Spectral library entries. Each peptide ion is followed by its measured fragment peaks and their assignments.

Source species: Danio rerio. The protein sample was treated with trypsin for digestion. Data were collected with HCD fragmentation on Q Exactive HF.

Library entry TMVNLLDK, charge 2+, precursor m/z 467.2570
147.113 16 y1
157.097 100
159.077 10
167.093 13
195.089 17
205.101 79 a2
214.118 14 int VN
233.096 28 b2
262.141 14 y2
303.975 33
327.201 20 int VNL
332.988 13
353.068 30
375.227 16 y3
449.070 23
589.330 16
602.349 31 y5
686.385 35
701.417 97 y6
720.415 14
821.451 13
832.464 18 y7
873.302 14
Certainty: near certain